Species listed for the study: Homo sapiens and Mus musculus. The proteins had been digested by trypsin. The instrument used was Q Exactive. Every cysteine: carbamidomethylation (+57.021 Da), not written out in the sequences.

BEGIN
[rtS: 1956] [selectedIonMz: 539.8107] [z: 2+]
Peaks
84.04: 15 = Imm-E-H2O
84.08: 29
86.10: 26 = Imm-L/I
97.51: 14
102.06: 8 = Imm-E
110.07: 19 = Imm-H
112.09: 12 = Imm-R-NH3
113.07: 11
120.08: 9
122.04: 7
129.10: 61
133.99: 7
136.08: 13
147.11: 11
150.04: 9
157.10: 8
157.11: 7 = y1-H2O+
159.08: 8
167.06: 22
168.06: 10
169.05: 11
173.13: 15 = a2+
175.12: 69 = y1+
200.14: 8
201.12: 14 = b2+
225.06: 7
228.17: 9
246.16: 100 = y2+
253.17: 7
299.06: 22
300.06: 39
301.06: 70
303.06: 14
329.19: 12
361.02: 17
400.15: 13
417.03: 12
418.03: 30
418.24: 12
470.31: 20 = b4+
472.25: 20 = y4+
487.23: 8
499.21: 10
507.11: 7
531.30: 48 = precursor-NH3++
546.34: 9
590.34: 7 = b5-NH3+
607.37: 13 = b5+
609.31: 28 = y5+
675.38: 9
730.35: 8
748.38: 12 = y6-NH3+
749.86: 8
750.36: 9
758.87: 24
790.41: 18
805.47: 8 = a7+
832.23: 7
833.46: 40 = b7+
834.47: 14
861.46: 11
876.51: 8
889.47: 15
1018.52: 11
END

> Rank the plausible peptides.
SLLRHPEAR (prob. 99%)

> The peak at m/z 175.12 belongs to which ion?
At m/z 175.12: y1+, corresponding to the last residue (R), charge 1+.

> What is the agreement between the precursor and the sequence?
m/z (calc) = 539.8094; error = +2.3 ppm.

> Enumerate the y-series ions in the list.
y1, y2, y4 and y5.